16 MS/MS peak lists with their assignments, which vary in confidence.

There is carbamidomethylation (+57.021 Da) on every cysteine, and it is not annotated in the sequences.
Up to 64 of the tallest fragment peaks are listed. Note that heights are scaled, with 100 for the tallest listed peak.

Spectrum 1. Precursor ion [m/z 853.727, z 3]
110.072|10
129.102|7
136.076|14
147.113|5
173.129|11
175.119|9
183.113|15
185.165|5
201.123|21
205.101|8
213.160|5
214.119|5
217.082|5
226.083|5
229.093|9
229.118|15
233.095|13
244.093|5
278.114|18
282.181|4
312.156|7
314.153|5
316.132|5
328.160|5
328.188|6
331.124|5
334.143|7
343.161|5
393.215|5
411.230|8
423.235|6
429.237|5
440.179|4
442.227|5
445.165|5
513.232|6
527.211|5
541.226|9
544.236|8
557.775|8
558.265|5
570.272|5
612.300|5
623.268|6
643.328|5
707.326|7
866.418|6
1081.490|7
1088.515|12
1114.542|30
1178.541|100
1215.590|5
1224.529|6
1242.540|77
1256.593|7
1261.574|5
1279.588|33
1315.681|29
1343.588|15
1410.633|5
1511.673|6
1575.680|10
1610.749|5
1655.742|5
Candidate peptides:
1. LSENNVEVVTMTPGSM[+15.9949]FHM[+15.9949]FTR (prob. 0.90)
PTMs: oxidation on M16 and oxidation on M19
Bonds covered: 8 of 21
Assigned peaks:
H immonium: 110.072
a2: 173.129
y1: 175.119
b2-H2O: 183.113
b2: 201.123
b3-H2O: 312.156
TMT-H2O internal: 316.132
NNV internal: 328.160
VEV internal: 328.188
SEN internal: 331.124
TMT internal: 334.143
NVE internal: 343.161
y3: 423.235
EVVT internal: 429.237
NVEV internal: 442.227
SENN internal: 445.165
b5-NH3: 541.226
y4: 570.272
y5-CH4SO: 643.328
y5: 707.326
y9-CH4SO: 1081.490
y10-CH4SO: 1178.541
y10-H2O: 1224.529
y10: 1242.540
y11-CH4SO: 1279.588
y11: 1343.588
y12-CH4SO: 1410.633
y13-CH4SO: 1511.673
y13: 1575.680
y14-CH4SO: 1610.749

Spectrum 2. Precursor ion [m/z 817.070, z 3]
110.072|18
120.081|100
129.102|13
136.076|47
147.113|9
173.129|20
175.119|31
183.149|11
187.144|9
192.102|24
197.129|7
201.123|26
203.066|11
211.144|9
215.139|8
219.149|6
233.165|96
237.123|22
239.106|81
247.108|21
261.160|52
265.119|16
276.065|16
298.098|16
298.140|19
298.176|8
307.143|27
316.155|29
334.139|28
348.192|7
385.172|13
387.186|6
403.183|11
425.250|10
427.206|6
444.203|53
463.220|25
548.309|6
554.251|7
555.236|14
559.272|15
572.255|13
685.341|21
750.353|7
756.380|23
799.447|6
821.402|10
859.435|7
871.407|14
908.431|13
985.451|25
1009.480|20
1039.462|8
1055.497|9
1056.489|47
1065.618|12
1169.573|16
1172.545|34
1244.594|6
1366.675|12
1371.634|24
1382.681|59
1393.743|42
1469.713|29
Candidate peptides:
1. YTSLSDVTLSPIYTSHGVTHDR (prob. 0.90)
PTMs: none
Bonds covered: 9 of 21
Assigned peaks:
H immonium: 110.072
Y immonium: 136.076
y1: 175.119
a2: 237.123
b2-H2O: 247.108
b2: 265.119
LSP internal: 298.176
b3-H2O: 334.139
SLSD internal: 403.183
y3: 427.206
y7: 821.402
y8: 908.431
y9: 1009.480
y10: 1172.545
y12: 1382.681
y13: 1469.713

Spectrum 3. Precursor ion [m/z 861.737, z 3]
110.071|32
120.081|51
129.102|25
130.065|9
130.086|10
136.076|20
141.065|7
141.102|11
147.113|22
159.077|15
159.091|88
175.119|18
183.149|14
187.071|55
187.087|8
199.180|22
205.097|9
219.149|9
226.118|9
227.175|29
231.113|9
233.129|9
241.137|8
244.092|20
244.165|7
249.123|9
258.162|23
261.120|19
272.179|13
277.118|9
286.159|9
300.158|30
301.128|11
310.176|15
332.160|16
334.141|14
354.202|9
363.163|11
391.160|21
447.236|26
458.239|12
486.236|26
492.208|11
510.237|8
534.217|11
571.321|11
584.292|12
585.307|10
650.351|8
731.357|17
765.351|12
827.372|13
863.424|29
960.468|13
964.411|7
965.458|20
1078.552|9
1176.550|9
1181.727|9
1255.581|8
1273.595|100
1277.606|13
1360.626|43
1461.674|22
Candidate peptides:
1. GELWVFGGEFTSPSETQFHHYK (prob. 0.99)
PTMs: none
Bonds covered: 14 of 21
Assigned peaks:
H immonium: 110.071
F immonium: 120.081
y1-H2O: 129.102
y1-NH3: 130.086
Y immonium: 136.076
y1: 147.113
a2: 159.077
W immonium: 159.091
b2: 187.071
FG internal: 205.097
FT-H2O internal: 231.113
GGE internal: 244.092
FT internal: 249.123
EF internal: 277.118
b3: 300.158
HY internal: 301.128
y2: 310.176
GEF internal: 334.141
FGGE internal: 391.160
y3: 447.236
a4: 458.239
b4: 486.236
y4: 584.292
b5: 585.307
y5: 731.357
y7: 960.468
y9: 1176.550
y10-H2O: 1255.581
y10: 1273.595
y11: 1360.626
y12: 1461.674

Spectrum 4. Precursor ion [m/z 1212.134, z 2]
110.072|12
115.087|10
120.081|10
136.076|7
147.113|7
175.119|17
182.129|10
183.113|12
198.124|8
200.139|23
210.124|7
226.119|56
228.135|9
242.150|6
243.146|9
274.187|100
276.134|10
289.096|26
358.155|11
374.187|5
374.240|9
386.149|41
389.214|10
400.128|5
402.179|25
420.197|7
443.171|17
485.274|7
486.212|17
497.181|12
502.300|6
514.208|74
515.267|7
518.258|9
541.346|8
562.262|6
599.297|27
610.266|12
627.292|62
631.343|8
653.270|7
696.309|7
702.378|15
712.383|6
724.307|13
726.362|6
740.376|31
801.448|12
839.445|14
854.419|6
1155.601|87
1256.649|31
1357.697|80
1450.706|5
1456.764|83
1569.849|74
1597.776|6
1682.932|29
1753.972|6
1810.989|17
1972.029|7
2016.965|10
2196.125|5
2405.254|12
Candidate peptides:
1. QVPQCGAIIVTTPQEVAIEDVR (prob. 0.50)
2. QVPQCGAILVTTPQEVAIEDVR (prob. 0.50)
Leucine and isoleucine cannot be told apart here.
Assigned peaks, taking the likeliest candidate:
y1: 175.119
PQ-CO internal: 198.124
a2: 200.139
b2-H2O: 210.124
PQ internal: 226.119
b2: 228.135
GAI internal: 242.150
y2: 274.187
QC internal: 289.096
PQC internal: 386.149
y3: 389.214
CGAI internal: 402.179
PQCG internal: 443.171
PQCGA internal: 514.208
y4: 518.258
PQCGAI internal: 627.292
y5: 631.343
b6-NH3: 653.270
y6: 702.378
b7-NH3: 724.307
y7: 801.448
b8: 854.419
y10: 1155.601
y11: 1256.649
y12: 1357.697
y13: 1456.764
y14: 1569.849
y15: 1682.932
y16: 1753.972
y17: 1810.989
y20: 2196.125

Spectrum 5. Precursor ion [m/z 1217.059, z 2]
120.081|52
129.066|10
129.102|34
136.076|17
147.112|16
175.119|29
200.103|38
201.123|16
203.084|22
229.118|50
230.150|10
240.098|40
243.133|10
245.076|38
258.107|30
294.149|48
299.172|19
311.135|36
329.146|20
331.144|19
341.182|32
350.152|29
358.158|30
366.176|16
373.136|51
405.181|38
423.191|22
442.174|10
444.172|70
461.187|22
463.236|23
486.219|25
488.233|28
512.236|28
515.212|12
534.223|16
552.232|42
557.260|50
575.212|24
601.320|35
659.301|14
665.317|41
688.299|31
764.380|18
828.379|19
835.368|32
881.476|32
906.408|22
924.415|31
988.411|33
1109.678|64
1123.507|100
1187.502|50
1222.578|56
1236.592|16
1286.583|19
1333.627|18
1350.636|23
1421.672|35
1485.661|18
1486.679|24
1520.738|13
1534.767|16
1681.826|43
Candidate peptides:
1. LDEQAMFLAQVAQCYLEEM[+15.9949]K (prob. 0.99)
PTMs: oxidation on M19
Bonds covered: 16 of 19
Assigned peaks:
F immonium: 120.081
y1-H2O: 129.102
Y immonium: 136.076
y1: 147.112
a2: 201.123
b2: 229.118
y2-CH4SO: 230.150
y2: 294.149
AQV internal: 299.172
EQA-H2O internal: 311.135
EQA internal: 329.146
QAM internal: 331.144
AMF internal: 350.152
b3: 358.158
DEQ internal: 373.136
y3-H2O: 405.181
y3: 423.191
DEQA internal: 444.172
AMFL internal: 463.236
b4: 486.219
y4-CH4SO: 488.233
y4-H2O: 534.223
y4: 552.232
b5: 557.260
y5-CH4SO: 601.320
y5: 665.317
b6: 688.299
y6-CH4SO: 764.380
y6: 828.379
b7: 835.368
y7-CH4SO: 924.415
y7: 988.411
y9-CH4SO: 1123.507
y9: 1187.502
y10-CH4SO: 1222.578
y10: 1286.583
y11-CH4SO: 1350.636
y12-CH4SO: 1421.672
y12: 1485.661
y13-CH4SO: 1534.767
y14-CH4SO: 1681.826

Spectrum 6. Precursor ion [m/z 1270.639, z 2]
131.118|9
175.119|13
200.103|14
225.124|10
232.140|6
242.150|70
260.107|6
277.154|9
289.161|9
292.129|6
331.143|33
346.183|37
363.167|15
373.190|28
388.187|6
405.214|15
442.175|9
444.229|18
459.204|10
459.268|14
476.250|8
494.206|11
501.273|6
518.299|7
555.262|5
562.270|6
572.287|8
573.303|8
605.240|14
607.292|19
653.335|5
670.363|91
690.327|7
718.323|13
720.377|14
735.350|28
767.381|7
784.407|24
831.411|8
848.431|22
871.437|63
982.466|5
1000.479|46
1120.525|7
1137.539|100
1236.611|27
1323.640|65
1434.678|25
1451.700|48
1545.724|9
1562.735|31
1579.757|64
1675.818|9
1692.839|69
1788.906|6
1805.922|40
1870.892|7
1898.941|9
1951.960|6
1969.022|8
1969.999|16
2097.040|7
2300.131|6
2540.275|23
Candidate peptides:
1. IQMAQYLLQQSVHESNPNLGGGR (prob. 0.99)
PTMs: none
Bonds covered: 20 of 22
Protein's organism: Spodoptera frugiperda
Assigned peaks:
y1: 175.119
AQ internal: 200.103
b2-NH3: 225.124
y2: 232.140
b2: 242.150
QM internal: 260.107
YL internal: 277.154
y3: 289.161
QY internal: 292.129
QMA internal: 331.143
y4: 346.183
AQY internal: 363.167
b3: 373.190
QYL internal: 405.214
b4: 444.229
QMAQ internal: 459.204
y5: 459.268
AQYL internal: 476.250
MAQY internal: 494.206
QYLL internal: 518.299
b5-NH3: 555.262
b5: 572.287
y7-NH3: 653.335
y7: 670.363
b6-NH3: 718.323
b6: 735.350
y8-NH3: 767.381
y8: 784.407
b7-NH3: 831.411
b7: 848.431
y9: 871.437
y10-H2O: 982.466
y10: 1000.479
y11: 1137.539
y12: 1236.611
y13: 1323.640
y14-NH3: 1434.678
y14: 1451.700
y15-NH3: 1562.735
y15: 1579.757
y16-NH3: 1675.818
y16: 1692.839
y17-NH3: 1788.906
y17: 1805.922
y18-NH3: 1951.960
y19: 2097.040
prec: 2540.275

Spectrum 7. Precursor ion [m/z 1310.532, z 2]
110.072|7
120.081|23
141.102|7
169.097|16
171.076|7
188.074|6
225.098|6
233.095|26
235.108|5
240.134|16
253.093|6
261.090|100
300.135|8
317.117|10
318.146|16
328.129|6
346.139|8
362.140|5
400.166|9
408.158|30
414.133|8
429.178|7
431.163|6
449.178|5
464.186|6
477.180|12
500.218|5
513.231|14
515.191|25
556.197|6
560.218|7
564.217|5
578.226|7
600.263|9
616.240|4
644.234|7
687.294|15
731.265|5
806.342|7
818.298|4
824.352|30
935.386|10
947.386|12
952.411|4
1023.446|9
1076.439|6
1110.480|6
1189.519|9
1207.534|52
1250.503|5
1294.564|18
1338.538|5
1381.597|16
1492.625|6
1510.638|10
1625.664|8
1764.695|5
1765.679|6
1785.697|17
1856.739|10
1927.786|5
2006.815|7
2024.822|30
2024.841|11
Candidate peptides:
1. MEFSTPAACDESSPSAQHSSHDEL (prob. 0.99)
PTMs: only the fixed ones
Bonds covered: 18 of 23
Protein's organism: Spodoptera frugiperda
Assigned peaks:
H immonium: 110.072
F immonium: 120.081
PA-CO internal: 141.102
PA internal: 169.097
HS internal: 225.098
a2: 233.095
FS internal: 235.108
PAA internal: 240.134
HD internal: 253.093
b2: 261.090
PAAC internal: 400.166
b3: 408.158
b4-H2O: 477.180
y4: 513.231
PAACD internal: 515.191
b5-H2O: 578.226
y5: 600.263
PAACDE internal: 644.234
y6: 687.294
y7-H2O: 806.342
y7: 824.352
y8-NH3: 935.386
y8: 952.411
y9: 1023.446
y10: 1110.480
y11-H2O: 1189.519
y11: 1207.534
y12: 1294.564
y13: 1381.597
y14-H2O: 1492.625
y14: 1510.638
y15: 1625.664
y16: 1785.697
y17: 1856.739
y18: 1927.786
y19-H2O: 2006.815
y19: 2024.822

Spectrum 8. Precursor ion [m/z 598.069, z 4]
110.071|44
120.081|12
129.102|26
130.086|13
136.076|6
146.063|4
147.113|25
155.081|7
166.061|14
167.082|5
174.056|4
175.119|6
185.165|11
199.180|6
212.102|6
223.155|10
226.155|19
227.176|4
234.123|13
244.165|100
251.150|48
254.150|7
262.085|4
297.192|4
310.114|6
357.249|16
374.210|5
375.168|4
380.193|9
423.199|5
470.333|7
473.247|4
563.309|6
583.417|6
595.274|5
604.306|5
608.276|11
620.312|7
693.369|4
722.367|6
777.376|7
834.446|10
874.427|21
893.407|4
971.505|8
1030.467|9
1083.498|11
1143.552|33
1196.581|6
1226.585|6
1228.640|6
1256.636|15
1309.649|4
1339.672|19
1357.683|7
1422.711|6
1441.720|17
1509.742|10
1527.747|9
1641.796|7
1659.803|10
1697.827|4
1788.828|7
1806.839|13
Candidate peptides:
1. LHENNIIHGDLTTSNM[+15.9949]LLIPK (prob. 0.99)
PTMs: oxidation on M16
Bonds covered: 14 of 20
Assigned peaks:
H immonium: 110.071
y1-H2O: 129.102
y1-NH3: 130.086
y1: 147.113
II-CO internal: 199.180
a2: 223.155
y2-H2O: 226.155
II internal: 227.176
y2: 244.165
b2: 251.150
NM[+15.9949] internal: 262.085
HGD internal: 310.114
y3: 357.249
M[+15.9949]LL internal: 374.210
NM[+15.9949]L internal: 375.168
b3: 380.193
IHGD internal: 423.199
y4: 470.333
y5: 583.417
b5: 608.276
b11-NH3(2+): 620.312
b7: 834.446
b8: 971.505
b10: 1143.552
a11: 1228.640
b11: 1256.636
b12-H2O: 1339.672
b12: 1357.683
b14-H2O: 1527.747
b15-H2O: 1641.796
b15: 1659.803
b16-H2O: 1788.828
b16: 1806.839

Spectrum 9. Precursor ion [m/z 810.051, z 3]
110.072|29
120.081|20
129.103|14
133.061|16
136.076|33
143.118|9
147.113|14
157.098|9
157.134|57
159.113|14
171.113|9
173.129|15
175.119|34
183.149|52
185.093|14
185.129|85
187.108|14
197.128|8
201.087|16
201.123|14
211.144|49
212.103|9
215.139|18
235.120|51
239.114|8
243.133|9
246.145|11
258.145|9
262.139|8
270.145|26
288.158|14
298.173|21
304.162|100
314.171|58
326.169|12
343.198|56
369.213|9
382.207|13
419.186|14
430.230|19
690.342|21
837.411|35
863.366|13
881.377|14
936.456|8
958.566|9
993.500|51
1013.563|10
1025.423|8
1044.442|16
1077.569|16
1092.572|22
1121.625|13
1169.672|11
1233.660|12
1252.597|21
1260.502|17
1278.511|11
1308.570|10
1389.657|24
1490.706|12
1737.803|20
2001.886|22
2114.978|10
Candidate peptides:
1. LAEIMDQHTHCVGVFSALDER (prob. 0.99)
PTMs: only the fixed ones
Bonds covered: 13 of 20
Protein's organism: Spodoptera frugiperda
Assigned peaks:
H immonium: 110.072
F immonium: 120.081
VG-CO internal: 129.103
VG internal: 157.098
a2: 157.134
y1: 175.119
b2: 185.129
AE internal: 201.087
EI-CO internal: 215.139
HT internal: 239.114
EI internal: 243.133
y2: 304.162
b3: 314.171
y3: 419.186
y6: 690.342
y7: 837.411
y9: 993.500
y10: 1092.572
y11: 1252.597
y12: 1389.657
y13: 1490.706
y15-H2O: 1737.803
y17: 2001.886
y18: 2114.978

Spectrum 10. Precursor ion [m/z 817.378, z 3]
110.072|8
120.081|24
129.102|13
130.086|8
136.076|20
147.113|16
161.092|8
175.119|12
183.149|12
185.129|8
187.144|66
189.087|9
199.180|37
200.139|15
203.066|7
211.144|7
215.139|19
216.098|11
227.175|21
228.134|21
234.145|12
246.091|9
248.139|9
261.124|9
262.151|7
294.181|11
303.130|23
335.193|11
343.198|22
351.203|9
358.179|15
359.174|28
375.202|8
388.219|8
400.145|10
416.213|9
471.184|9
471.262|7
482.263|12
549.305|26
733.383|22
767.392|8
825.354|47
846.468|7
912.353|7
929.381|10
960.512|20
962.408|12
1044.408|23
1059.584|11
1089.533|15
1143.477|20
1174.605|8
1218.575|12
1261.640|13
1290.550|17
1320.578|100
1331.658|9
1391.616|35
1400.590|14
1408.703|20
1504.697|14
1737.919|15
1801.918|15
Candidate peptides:
1. SDNTAVLNMLAPFNHPETYCR (prob. 0.90)
PTMs: only the fixed ones
Bonds covered: 7 of 20
Protein's organism: Spodoptera frugiperda
Assigned peaks:
H immonium: 110.072
F immonium: 120.081
Y immonium: 136.076
y1: 175.119
b2: 203.066
LNM internal: 359.174
b4-H2O: 400.145
b5-H2O: 471.184
y6: 825.354
y7: 962.408
y10: 1320.578
y11: 1391.616
y12: 1504.697

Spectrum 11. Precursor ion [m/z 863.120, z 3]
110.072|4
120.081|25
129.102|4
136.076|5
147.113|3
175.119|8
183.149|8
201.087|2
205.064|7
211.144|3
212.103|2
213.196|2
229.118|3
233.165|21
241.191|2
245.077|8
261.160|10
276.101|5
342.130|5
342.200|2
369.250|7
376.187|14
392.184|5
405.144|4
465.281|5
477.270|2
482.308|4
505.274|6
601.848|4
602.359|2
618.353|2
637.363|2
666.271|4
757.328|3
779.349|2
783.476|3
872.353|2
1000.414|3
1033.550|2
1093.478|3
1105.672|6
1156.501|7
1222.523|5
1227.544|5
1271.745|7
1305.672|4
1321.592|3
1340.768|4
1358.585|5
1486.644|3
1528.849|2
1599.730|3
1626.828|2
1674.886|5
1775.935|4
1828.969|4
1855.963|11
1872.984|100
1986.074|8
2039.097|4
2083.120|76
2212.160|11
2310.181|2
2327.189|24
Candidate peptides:
1. FLDEPIPTGGVRPQMTHTQPPIR (prob. 0.90)
PTMs: none
Bonds covered: 10 of 22
Assigned peaks:
H immonium: 110.072
F immonium: 120.081
y1: 175.119
PI-CO internal: 183.149
PI internal: 211.144
LD internal: 229.118
a2: 233.165
DE internal: 245.077
b2: 261.160
DEP internal: 342.130
b3: 376.187
y4-NH3: 465.281
y4: 482.308
y19-NH3(2+): 1033.550
y11: 1305.672
y15: 1674.886
y16: 1775.935
y17-NH3: 1855.963
y17: 1872.984
y18: 1986.074
y19: 2083.120
y20: 2212.160
y21-NH3: 2310.181
y21: 2327.189

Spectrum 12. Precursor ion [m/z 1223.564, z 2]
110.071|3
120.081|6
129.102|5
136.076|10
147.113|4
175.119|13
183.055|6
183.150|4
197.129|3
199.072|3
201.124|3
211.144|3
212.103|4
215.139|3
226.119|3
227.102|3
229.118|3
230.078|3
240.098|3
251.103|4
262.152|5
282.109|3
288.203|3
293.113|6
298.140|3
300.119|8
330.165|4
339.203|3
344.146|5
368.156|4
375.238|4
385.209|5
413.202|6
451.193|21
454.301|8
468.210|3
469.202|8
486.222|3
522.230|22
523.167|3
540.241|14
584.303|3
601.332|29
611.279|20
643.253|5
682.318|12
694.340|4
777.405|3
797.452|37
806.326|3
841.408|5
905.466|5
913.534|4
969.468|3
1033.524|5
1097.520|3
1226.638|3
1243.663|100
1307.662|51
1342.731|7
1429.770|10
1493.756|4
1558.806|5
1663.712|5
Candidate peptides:
1. ESTLDDYESVPIQQFGM[+15.9949]AMLR (prob. 0.55)
2. ESTLDDYESVPIQQFGMAM[+15.9949]LR (prob. 0.35)
The doubt is over which residue is modified.
Assigned peaks, taking the likeliest candidate:
F immonium: 120.081
Y immonium: 136.076
y1: 175.119
b2-H2O: 199.072
y2: 288.203
b3-H2O: 300.119
TLD internal: 330.165
PIQ internal: 339.203
LDD internal: 344.146
b4-H2O: 413.202
DDYE internal: 523.167
b6-H2O: 643.253
y6: 694.340
y7-CH4SO: 777.405
b7-H2O: 806.326
y7: 841.408
y8-CH4SO: 905.466
y8: 969.468
y9-CH4SO: 1033.524
y9: 1097.520
y11-CH4SO: 1243.663
y11: 1307.662
y12-CH4SO: 1342.731
y13-CH4SO: 1429.770
y13: 1493.756
y14-CH4SO: 1558.806

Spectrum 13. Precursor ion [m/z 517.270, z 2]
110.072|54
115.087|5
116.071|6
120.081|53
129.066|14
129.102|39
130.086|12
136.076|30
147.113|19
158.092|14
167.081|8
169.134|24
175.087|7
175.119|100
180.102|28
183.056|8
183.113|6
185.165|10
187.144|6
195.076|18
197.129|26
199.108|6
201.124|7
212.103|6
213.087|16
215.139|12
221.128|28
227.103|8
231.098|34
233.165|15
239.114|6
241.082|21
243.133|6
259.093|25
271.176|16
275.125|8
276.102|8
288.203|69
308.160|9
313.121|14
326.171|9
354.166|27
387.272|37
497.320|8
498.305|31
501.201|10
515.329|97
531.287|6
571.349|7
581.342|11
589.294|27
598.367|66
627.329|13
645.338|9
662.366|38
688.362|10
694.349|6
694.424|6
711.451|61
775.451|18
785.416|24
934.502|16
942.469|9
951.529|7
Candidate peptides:
1. EELM[+15.9949]QVIR (prob. 0.99)
PTMs: oxidation on M4
Bonds covered: 6 of 7
Assigned peaks:
y1-NH3: 158.092
y1: 175.119
EL-CO internal: 215.139
a2: 231.098
b2-H2O: 241.082
EL internal: 243.133
b2: 259.093
y2-NH3: 271.176
M[+15.9949]Q internal: 276.102
y2: 288.203
b3-H2O: 354.166
y3: 387.272
y4-H2O: 497.320
y4-NH3: 498.305
b4-H2O: 501.201
y4: 515.329
y5-CH4SO: 598.367
y5-NH3: 645.338
y5: 662.366
y6-CH4SO: 711.451
y6: 775.451

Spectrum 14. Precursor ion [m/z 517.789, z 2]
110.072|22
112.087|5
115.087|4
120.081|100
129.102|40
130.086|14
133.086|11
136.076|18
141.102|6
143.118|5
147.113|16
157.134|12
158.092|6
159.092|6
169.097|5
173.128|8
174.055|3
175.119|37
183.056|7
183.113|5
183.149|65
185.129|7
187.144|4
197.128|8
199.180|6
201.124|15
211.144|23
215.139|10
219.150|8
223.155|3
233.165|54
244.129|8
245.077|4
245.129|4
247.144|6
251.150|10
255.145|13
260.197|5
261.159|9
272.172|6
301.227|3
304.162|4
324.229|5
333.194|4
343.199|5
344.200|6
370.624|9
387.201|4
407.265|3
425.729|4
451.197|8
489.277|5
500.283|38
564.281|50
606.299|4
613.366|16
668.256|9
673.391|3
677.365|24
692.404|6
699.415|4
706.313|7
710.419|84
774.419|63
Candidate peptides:
1. LFPILM[+15.9949]ER (prob. 0.90)
PTMs: oxidation on M6
Bonds covered: 6 of 7
Assigned peaks:
R-NH3 immonium: 112.087
F immonium: 120.081
y1-NH3: 158.092
y1: 175.119
a2: 233.165
b2: 261.159
y2: 304.162
PIL internal: 324.229
y3-CH4SO: 387.201
y3: 451.197
y4-CH4SO: 500.283
y4: 564.281
y5-CH4SO: 613.366
y5: 677.365
y6-CH4SO: 710.419
y6: 774.419

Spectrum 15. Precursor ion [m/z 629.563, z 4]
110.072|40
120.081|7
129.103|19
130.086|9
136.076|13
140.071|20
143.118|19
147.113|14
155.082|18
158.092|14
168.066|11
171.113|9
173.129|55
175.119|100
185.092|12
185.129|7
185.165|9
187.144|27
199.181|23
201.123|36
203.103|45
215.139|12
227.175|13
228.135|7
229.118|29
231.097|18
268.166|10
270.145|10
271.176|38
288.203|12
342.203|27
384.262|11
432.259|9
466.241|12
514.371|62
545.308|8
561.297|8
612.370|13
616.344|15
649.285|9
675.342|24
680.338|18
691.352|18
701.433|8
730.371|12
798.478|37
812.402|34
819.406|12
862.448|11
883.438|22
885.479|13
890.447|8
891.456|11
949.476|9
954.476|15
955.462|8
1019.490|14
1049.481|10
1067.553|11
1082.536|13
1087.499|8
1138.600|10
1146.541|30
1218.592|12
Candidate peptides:
1. TEPPRDPQQAEQALAAHNESVAR (prob. 0.99)
PTMs: none
Bonds covered: 10 of 22
Assigned peaks:
H immonium: 110.072
y1-NH3: 158.092
y1: 175.119
a2: 203.103
b2: 231.097
y4: 432.259
PPRD internal: 466.241
y5: 561.297
y6: 675.342
PPRDPQ internal: 691.352
y7: 812.402
y8: 883.438
y9: 954.476
y10: 1067.553
y11: 1138.600

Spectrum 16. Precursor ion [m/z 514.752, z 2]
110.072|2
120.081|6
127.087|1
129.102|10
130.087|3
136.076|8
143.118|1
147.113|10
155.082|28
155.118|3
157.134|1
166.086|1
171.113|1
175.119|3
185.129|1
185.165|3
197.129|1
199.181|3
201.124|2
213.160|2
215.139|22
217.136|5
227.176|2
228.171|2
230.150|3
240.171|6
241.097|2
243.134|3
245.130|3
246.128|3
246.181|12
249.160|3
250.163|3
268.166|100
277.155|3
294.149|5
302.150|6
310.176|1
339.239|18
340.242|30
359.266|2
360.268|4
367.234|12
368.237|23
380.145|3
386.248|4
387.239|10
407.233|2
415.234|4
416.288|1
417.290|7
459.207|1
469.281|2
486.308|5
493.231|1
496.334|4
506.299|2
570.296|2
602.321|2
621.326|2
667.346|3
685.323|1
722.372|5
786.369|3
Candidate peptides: none found

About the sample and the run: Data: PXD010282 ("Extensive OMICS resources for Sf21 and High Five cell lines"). The study covers Spodoptera frugiperda and Trichoplusia ni. Proteins were cut into peptides with trypsin. Note that fragments of known charge are reported as if singly charged.